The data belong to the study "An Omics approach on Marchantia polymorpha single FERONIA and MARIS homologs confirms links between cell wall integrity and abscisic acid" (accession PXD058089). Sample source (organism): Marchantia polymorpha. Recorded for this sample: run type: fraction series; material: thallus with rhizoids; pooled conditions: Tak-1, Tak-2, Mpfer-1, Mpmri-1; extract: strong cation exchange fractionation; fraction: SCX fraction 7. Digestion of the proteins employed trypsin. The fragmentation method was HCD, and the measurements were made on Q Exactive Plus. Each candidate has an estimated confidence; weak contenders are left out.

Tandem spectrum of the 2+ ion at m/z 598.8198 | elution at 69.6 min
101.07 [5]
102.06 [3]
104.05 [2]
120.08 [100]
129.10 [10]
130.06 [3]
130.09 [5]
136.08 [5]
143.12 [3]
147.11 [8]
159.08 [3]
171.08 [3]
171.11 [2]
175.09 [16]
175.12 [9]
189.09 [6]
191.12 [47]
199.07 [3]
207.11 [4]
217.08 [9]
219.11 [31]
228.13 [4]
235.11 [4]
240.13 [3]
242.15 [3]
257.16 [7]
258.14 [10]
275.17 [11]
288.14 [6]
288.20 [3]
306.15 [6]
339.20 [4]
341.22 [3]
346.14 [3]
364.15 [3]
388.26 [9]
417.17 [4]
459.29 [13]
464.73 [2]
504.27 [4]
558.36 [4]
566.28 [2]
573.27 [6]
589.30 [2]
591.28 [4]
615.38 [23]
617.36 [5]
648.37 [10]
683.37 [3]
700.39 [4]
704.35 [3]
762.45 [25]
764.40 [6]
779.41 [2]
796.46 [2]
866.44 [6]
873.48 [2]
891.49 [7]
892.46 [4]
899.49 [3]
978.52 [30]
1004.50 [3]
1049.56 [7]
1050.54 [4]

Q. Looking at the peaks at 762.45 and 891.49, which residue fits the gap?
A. The distance between the peaks is 129.04, which fits the residue mass of glutamate (E), 129.04.

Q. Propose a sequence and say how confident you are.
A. FASEFGVAIQK
Confidence: confident, 99%

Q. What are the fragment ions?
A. 101.07 immonium Q | 102.06 immonium E | 120.08 immonium F | 129.10 y1-H2O | 130.09 y1-NH3 | 143.12 int VA-CO | 147.11 y1 | 159.08 int AS | 171.11 int VA | 189.09 int SE-CO | 191.12 a2 | 199.07 int SE-H2O | 217.08 int SE | 219.11 b2 | 228.13 int GVA | 242.15 int IQ | 257.16 y2-H2O | 258.14 y2-NH3 | 275.17 y2 | 288.14 b3-H2O | 306.15 b3 | 341.22 int GVAI | 346.14 int SEF-H2O | 364.15 int SEF | 388.26 y3 | 417.17 b4-H2O | 459.29 y4 | 558.36 y5 | 615.38 y6 | 762.45 y7 | 873.48 y8-H2O | 891.49 y8 | 978.52 y9 | 1049.56 y10